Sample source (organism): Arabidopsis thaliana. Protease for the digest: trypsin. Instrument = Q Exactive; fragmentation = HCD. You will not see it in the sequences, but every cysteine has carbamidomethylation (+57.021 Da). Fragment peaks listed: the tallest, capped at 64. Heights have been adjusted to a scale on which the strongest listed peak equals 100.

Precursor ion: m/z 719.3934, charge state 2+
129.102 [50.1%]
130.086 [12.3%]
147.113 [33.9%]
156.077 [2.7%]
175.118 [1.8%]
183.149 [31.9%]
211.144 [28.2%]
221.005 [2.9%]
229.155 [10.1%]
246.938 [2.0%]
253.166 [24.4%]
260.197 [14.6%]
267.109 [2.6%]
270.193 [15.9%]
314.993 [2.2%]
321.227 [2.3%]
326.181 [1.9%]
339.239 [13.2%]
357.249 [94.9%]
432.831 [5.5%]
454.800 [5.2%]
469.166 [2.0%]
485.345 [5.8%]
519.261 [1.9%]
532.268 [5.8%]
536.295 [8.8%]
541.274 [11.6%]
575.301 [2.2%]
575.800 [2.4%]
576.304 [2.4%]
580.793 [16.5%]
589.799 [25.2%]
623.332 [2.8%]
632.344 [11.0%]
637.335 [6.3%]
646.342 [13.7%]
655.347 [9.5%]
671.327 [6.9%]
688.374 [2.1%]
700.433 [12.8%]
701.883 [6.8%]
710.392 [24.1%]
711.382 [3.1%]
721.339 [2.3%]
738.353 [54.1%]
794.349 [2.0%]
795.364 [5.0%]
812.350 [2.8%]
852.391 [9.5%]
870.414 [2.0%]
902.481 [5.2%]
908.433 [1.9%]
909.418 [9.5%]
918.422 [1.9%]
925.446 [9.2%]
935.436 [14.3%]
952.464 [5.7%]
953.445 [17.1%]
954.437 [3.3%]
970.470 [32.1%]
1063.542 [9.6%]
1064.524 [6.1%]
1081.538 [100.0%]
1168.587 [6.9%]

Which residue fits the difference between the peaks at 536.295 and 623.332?
The step is 87.037; serine (S) has residue mass 87.032 and matches it.

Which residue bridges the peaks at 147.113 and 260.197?
gap=113.084; residue=leucine or isoleucine (L/I); residue mass=113.084

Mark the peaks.
y1 +K at 147.11, y2 +L at 260.20, y3 +P at 357.25, y4 +K at 485.35, y7 +GGT at 700.43, y9 +SD at 902.48, y11 +HE at 1168.59, b2 +IR at 270.19, b4 +HE at 536.30, b5 +S at 623.33, b6 +D at 738.35, b7 +G at 795.36, b8 +G at 852.39, b9 +T at 953.45, b10 +K at 1081.54, b10^2+ at 541.27, b11^2+ +P at 589.80, b12^2+ +L at 646.34, y1-18 at 129.10, y1-17 at 130.09, y3-18 at 339.24, y11-18^2+ at 575.80, b2-17 at 253.17, b4-17 at 519.26, b9-18 at 935.44, b10-18 at 1063.54, b10-17 at 1064.52, b10-18^2+ at 532.27, b11-18^2+ at 580.79, b12-18^2+ at 637.34, a9 at 925.45, prec-18^2+ at 710.39, int(PL-28) at 183.15, int(PL) at 211.14, int(HE) at 267.11, int(HESD) at 469.17, y11-18^2+ isotope at 576.30

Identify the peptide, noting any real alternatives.
* IRHESDGGTKPLK, 0.99

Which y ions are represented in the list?
y1, y2, y3, y4, y7, y9 and y11.

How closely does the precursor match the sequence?
Theoretical m/z = 719.3941, thus error = -0.9 ppm.